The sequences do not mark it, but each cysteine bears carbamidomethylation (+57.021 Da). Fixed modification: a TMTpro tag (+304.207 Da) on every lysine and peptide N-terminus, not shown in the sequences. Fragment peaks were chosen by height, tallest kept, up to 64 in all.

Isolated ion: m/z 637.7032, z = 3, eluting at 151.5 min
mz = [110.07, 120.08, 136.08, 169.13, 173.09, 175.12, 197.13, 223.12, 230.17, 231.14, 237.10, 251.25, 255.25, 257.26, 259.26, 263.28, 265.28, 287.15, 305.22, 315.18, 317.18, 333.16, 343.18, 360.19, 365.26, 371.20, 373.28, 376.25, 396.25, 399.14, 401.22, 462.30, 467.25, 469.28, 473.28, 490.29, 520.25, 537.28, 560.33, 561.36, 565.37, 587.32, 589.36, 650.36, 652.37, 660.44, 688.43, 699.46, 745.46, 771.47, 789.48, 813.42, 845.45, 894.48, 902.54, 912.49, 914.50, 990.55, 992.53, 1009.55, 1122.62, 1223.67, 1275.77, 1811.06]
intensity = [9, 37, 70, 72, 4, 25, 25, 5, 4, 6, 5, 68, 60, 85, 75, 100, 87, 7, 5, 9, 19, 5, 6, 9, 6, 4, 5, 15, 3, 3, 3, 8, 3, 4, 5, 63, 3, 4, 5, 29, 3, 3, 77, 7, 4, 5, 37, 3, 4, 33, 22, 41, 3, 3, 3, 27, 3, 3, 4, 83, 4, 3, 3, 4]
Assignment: ANVVTLPVYLNFTR
Assignment confidence: almost certain
Chemical formula: C83[13C]7H144N20[15N]2O23; Precursor mass error: -3.8 ppm; Explained intensity: 45%; Neutral mass: 1910.088 Da; Order not fixed by the main ion series: N11-T13
Ion assignments: 120.08 [imm F], 136.08 [imm Y], 175.12 [y(1)], 376.25 [b(1)], 462.30 [a(2)], 490.29 [b(2)], 520.25 [y(4)-NH3], 537.28 [y(4)], 561.36 [a(3)], 589.36 [b(3)], 650.36 [y(5)], 660.44 [a(4)], 688.43 [b(4)], 771.47 [b(5)-H2O], 789.48 [b(5)], 813.42 [y(6)], 894.48 [y(7)-H2O], 912.49 [y(7)], 992.53 [y(8)-NH3], 1009.55 [y(8)], 1122.62 [y(9)], 1223.67 [y(10)]

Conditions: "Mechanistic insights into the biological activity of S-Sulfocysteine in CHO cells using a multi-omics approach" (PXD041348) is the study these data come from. The sample derives from Cricetulus griseus. Sample conditions: run type: fraction series; strain: CHO-K1 GS; material: cells; extract: tryptic peptides, high pH reversed-phase fraction; fraction: fraction 4. The peptides result from digestion with trypsin. The instrument in this experiment was timsTOF Pro.